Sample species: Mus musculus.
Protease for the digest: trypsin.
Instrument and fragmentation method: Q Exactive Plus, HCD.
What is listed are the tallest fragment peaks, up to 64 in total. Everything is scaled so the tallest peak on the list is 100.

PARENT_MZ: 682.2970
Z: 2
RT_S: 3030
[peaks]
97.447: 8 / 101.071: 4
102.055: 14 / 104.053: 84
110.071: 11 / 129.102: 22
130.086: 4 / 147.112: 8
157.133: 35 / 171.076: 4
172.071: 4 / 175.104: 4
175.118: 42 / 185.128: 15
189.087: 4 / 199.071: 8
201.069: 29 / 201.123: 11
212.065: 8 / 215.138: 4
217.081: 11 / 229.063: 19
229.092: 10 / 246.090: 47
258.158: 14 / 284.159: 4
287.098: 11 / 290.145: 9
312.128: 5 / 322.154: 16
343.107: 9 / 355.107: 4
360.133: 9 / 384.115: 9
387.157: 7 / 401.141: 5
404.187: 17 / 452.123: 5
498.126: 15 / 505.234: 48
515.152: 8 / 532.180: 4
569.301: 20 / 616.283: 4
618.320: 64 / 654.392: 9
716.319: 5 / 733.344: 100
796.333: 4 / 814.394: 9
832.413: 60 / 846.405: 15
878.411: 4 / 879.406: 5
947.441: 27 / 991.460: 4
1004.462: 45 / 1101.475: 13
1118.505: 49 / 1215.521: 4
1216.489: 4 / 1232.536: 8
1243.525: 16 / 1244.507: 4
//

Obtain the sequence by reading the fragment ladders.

The precursor is at m/z 682.2970, its charge is 2+, and its neutral mass is 1362.579 Da.

y ions, from the C-terminus, starting at water plus a proton (19.018):
y1 175.118: +156.100 = R
y2 290.145: +115.027 = D
y3 404.187: +114.042 = N
y4 505.234: +101.047 = T
y5 618.320: +113.086 = L/I
y6 733.344: +115.024 = D
y7 832.413: +99.069 = V
y8 947.441: +115.028 = D
y9 1004.462: +57.021 = G
y10 1118.505: +114.043 = N
y11 1232.536: +114.031 = N
Last y ion to whole peptide (MH+): 131.05 = M

b ladder (N-terminus first), start = proton (1.007):
b2 246.090: +245.083 = a gap that could be M + N
b3 360.133: +114.043 = N
b5 532.180: +172.047 = a gap that could be D + G

MNNGDVDLTNDR matches; calculated mass 1362.583 Da. The steps do not tell L from I, so the letters chosen there are not shown by the ladders.

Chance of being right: 99%
Fragment annotation: imm. M = 104.053, internal NG = 172.071, y1 = 175.118, internal LT = 215.138, b2-NH3 = 229.063, internal NN = 229.092, b2 = 246.090, internal NGD = 287.098, y2 = 290.145, b3-NH3 = 343.107, b3 = 360.133, y3-NH3 = 387.157, internal NNGD = 401.141, y3 = 404.187, y4 = 505.234, b5-NH3 = 515.152, b5 = 532.180, y5 = 618.320, y6-NH3 = 716.319, y6 = 733.344, y7 = 832.413, y8 = 947.441, y9 = 1004.462, y10-NH3 = 1101.475, y10 = 1118.505, y11-NH3 = 1215.521, y11 = 1232.536